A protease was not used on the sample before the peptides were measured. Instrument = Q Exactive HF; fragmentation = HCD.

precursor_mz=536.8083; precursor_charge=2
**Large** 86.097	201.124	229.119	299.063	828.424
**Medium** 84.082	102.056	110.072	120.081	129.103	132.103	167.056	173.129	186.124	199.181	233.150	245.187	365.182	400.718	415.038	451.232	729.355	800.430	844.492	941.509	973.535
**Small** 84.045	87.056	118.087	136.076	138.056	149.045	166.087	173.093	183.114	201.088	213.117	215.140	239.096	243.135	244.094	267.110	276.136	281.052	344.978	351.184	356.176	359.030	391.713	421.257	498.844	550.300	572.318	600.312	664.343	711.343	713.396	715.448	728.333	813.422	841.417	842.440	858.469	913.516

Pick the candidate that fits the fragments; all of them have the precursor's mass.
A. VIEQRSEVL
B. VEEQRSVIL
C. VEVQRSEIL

The answer is B.

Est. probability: 99%
Peak labels: E-H2O immonium (84.05) | L/I immonium (86.10) | E immonium (102.06) | y1 (132.10) | a2 (201.12) | b2 (229.12) | y2 (245.19) | b6-H2O(2+) (356.18) | b6(2+) (365.18) | b6-H2O (711.34) | y6 (715.45) | b6 (729.36) | a7 (800.43) | b7 (828.42) | y7 (844.49) | a8 (913.52) | b8 (941.51) | y8 (973.54)